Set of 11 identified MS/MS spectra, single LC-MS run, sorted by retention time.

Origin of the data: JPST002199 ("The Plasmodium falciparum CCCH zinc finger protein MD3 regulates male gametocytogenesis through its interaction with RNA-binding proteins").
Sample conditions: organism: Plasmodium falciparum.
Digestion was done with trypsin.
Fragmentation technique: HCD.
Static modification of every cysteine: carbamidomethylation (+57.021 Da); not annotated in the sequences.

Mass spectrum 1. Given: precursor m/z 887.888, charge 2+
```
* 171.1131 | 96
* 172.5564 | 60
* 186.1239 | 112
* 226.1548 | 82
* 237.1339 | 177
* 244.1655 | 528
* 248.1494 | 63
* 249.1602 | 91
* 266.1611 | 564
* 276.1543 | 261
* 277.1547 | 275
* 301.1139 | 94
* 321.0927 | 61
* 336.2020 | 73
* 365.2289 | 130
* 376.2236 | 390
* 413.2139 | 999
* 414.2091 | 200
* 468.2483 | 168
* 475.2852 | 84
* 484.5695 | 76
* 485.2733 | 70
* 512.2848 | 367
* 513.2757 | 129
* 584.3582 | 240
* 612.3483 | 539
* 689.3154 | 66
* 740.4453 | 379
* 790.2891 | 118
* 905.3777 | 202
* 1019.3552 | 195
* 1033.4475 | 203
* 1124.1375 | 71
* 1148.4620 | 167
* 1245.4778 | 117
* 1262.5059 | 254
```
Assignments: 244.1655: y2 +PK, 689.3154: y6, 905.3777: y8 +SE, 1033.4475: y10 +GA, 1148.4620: y11 +D, 1262.5059: y12 +N, 171.1131: b2 +LG, 513.2757: b5 +ENV, 226.1548: y2-H2O, 1245.4778: y12-NH3, 485.2733: a5, 301.1139: GEN internal
Ranking:
1) LGENVNDGASENSEDPK (0.90)
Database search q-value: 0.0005
Measured neutral mass: 1773.761 Da
Order taken from the database: L1-G2, E3-V5, G8-A9, S10-E11, N12-D15, P16-K17

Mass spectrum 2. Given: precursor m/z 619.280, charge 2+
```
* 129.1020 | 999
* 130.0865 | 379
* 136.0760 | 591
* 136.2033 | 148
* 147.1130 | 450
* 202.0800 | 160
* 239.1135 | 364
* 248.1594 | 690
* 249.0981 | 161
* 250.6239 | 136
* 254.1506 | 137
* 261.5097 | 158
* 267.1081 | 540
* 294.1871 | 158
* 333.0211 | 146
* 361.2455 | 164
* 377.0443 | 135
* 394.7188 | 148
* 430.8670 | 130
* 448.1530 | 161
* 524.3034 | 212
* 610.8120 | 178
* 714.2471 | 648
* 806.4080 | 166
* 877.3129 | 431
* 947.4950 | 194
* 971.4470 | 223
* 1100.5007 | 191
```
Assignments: 147.1130: y1 +K, 248.1594: y2 +T, 361.2455: y3 +I, 524.3034: y4 +Y, 971.4470: y8, 1100.5007: y9 +E, 267.1081: b2 +HE, 714.2471: b6, 877.3129: b7 +Y, 129.1020: y1-H2O, 130.0865: y1-NH3, 249.0981: b2-H2O, 239.1135: a2, 202.0800: NS internal, 136.0760: imm(Y)
Ranking:
1) HEMNSDYITK (0.99)
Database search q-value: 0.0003
Measured neutral mass: 1236.545 Da
Order taken from the database: M3-D6

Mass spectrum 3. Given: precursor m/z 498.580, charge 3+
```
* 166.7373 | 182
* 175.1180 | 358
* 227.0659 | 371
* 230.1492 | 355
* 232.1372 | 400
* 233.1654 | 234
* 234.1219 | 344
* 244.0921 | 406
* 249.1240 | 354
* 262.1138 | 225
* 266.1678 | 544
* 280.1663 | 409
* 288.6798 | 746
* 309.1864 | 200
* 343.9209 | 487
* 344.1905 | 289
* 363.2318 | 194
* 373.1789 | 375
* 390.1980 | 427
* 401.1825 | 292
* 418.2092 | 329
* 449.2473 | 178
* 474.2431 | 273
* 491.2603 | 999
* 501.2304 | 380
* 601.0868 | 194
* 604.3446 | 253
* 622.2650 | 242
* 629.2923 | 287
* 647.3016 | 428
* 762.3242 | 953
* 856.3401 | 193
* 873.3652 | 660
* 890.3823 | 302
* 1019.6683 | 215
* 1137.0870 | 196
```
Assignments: 390.1980: y3 +QDK, 647.3016: y5 +EQ, 762.3242: y6 +D, 890.3823: y7 +Q, 230.1492: b2 +TK, 344.1905: b3 +N, 491.2603: b4 +F, 604.3446: b5 +I, 501.2304: y4-NH3, 629.2923: y5-H2O, 244.0921: QD internal
Ranking:
1) TKNFIQDEQQDK (0.99)
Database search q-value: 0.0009
Measured neutral mass: 1492.718 Da
Order taken from the database: T1-K2, E8-Q9, Q10-K12

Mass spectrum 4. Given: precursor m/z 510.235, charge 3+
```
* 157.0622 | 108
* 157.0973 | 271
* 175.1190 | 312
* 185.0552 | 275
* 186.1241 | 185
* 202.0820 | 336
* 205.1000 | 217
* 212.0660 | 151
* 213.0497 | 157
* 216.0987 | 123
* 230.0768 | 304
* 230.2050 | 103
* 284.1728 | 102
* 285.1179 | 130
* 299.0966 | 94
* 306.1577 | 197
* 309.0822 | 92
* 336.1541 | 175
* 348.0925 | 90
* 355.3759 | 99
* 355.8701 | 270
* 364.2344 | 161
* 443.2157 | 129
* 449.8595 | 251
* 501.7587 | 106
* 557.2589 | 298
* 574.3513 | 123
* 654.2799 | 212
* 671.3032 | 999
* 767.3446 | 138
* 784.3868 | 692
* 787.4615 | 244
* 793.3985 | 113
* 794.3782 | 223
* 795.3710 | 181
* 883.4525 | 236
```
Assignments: 175.1190: y1 +R, 306.1577: y2 +M, 443.2157: y3 +H, 557.2589: y4 +N, 671.3032: y5 +N, 336.1541: y5^2, 784.3868: y6 +I, 883.4525: y7 +V, 230.0768: b2 +DN, 654.2799: y5-NH3, 212.0660: b2-H2O, 213.0497: b2-NH3, 202.0820: a2, 216.0987: NT internal
Ranking:
1) DNTNSNVINNHMR (0.99)
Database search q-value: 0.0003
Measured neutral mass: 1527.683 Da
Order taken from the database: D1-N2, T3-N6

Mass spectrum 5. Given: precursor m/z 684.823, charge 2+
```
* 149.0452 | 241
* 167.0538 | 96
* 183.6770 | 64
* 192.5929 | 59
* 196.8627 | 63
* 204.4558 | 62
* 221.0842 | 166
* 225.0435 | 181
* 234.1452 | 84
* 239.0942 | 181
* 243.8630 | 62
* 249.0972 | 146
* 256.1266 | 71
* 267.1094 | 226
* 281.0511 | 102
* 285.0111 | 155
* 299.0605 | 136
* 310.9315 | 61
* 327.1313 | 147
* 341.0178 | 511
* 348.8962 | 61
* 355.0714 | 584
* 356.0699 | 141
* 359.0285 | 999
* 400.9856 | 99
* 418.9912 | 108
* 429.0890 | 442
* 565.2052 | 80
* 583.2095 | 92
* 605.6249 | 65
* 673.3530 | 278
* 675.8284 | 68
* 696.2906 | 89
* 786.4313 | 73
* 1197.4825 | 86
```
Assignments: 234.1452: y2 +SK, 673.3530: y6, 786.4313: y7 +I, 267.1094: b2 +EH, 583.2095: b5 +SND, 696.2906: b6 +I, 249.0972: b2-H2O, 565.2052: b5-H2O, 675.8284: precursor-H2O^2
Ranking:
1) EHSNDIPNDISK (0.90)
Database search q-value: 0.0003
Measured neutral mass: 1367.631 Da
Order taken from the database: E1-H2, S3-D5, P7-I10, S11-K12

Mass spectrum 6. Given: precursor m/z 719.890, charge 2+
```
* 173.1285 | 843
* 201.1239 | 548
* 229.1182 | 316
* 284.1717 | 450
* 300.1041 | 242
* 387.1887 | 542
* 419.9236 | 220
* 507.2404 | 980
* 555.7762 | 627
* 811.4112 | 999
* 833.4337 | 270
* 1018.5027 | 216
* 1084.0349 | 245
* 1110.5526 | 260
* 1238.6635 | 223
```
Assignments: 284.1717: y2 +HK, 811.4112: y7, 1238.6635: y11, 201.1239: b2 +TV, 387.1887: b4 +GE, 173.1285: a2
Ranking:
1) TVGEIKPALMDHK (0.90)
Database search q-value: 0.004
Measured neutral mass: 1437.765 Da
Order taken from the database: T1-V2, G3-E4, I5-K6, P7-D11, H12-K13

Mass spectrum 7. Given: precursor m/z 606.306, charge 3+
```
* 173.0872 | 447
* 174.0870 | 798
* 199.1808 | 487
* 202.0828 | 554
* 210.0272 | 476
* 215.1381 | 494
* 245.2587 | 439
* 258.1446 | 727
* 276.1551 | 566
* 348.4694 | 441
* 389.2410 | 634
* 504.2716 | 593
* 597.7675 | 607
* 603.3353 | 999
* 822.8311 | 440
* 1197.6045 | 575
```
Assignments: 276.1551: y2 +EK, 389.2410: y3 +L, 504.2716: y4 +D, 603.3353: y5 +V, 202.0828: b2 +NS, 258.1446: y2-H2O, 174.0870: a2
Ranking:
1) NSNTNNVDKNIVDLEK (0.90)
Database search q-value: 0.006
Measured neutral mass: 1815.896 Da
Order taken from the database: N1-S2, N3-I11, E15-K16

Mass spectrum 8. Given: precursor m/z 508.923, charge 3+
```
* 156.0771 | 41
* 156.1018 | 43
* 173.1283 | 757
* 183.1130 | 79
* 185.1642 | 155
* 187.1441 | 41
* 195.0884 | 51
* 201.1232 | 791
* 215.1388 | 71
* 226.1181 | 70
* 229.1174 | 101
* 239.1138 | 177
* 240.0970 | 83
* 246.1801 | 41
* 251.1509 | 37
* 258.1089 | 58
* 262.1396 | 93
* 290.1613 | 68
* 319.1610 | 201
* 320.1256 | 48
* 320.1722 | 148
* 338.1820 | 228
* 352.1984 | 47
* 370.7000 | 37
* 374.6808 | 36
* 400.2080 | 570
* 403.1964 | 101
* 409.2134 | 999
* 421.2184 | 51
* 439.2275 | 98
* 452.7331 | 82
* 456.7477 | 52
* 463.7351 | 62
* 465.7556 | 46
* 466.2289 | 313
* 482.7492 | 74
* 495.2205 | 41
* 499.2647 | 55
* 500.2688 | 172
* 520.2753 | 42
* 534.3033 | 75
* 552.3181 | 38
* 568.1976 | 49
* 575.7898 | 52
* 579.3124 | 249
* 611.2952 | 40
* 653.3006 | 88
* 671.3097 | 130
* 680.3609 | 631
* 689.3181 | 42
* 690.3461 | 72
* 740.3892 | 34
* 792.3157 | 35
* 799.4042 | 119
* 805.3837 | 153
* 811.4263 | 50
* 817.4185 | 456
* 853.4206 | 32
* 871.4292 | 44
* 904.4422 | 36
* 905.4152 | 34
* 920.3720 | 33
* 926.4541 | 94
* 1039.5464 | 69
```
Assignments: 246.1801: y2 +VK, 740.3892: y6, 370.7000: y6^2, 811.4263: y7 +A, 926.4541: y8 +D, 463.7351: y8^2, 1039.5464: y9 +I, 520.2753: y9^2, 229.1174: b2 +DL, 575.7898: y10-NH3^2, 201.1232: a2
Ranking:
1) DLEQIDAHDEIVK (0.99)
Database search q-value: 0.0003
Measured neutral mass: 1523.747 Da
Order taken from the database: D1-L2, E3-Q4, H8-I11, V12-K13
Looks chimeric with: SLHTLFGDK/2 at m/z 509.27, with 262.1396: y2, 319.1610: y3, 338.1820: b3, 439.2275: b4, 466.2289: y4, 579.3124: y5, 680.3609: y6, 817.4185: y7, 871.4292: b8

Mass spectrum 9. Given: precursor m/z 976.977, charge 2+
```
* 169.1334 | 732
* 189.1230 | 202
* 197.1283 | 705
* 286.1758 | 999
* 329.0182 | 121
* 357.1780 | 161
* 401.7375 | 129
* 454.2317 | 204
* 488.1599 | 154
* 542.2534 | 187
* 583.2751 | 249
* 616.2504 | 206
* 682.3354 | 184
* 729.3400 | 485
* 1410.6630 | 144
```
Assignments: 189.1230: y2 +VA, 286.1758: y3 +P, 488.1599: b4, 616.2504: b5 +K, 729.3400: b6 +I, 542.2534: b10^2, 1410.6630: b13 +VEV, 583.2751: b11-NH3^2, 169.1334: PV-CO internal, 197.1283: PV internal, 357.1780: EVQ internal, 454.2317: VQEP internal
Ranking:
1) DEENKIPDAAVEVQEPVA (0.90)
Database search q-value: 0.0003
Measured neutral mass: 1951.939 Da
Order taken from the database: D1-N4, P7-A10, V11-V13, Q14-E15, V17-A18

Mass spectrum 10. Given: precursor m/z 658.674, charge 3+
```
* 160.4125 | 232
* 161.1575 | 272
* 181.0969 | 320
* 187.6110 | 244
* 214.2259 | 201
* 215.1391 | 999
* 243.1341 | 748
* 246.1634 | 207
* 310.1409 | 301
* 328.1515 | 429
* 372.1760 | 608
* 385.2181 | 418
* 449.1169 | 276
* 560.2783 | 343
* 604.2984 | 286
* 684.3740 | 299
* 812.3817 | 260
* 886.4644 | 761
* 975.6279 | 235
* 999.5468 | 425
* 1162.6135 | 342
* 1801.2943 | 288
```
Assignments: 385.2181: y3 +HTK, 684.3740: y6 +ADI, 886.4644: y8 +TT, 999.5468: y9 +I, 1162.6135: y10 +Y, 243.1341: b2 +IE, 372.1760: b3 +E, 215.1391: a2, 310.1409: PTE-H2O internal, 328.1515: PTE internal, 604.2984: PTEYI internal
Ranking:
1) IEELPTEYITTADIHTK (0.90)
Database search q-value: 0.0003
Measured neutral mass: 1973.000 Da
Order taken from the database: I1-E2, L4-E7, A12-I14, H15-K17

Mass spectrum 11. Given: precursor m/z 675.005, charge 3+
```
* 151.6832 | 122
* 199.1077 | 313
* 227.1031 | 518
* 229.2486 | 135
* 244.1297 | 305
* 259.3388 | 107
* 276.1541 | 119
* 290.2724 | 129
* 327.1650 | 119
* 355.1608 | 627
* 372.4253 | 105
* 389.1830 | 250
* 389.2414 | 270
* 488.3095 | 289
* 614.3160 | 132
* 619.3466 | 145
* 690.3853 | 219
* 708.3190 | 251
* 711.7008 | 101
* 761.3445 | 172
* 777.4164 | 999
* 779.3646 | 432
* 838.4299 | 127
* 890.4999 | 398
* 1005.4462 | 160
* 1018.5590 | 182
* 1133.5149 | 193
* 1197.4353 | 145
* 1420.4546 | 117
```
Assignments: 276.1541: y2 +EK, 389.2414: y3 +L, 488.3095: y4 +V, 619.3466: y5 +M, 690.3853: y6 +A, 777.4164: y7 +S, 890.4999: y8 +I, 1018.5590: y9 +Q, 244.1297: b2 +DK, 708.3190: b6, 779.3646: b7 +A, 1005.4462: b9 +PE, 1133.5149: b10 +Q, 614.3160: y11-NH3^2, 227.1031: b2-NH3, 761.3445: b7-H2O, 355.1608: PEQ internal, 389.1830: SAMV internal
Ranking:
1) DKDTTFAPEQISAMVLEK (0.99)
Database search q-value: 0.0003
Measured neutral mass: 2021.993 Da
Order taken from the database: D1-K2, D3-F6, P8-E9, E17-K18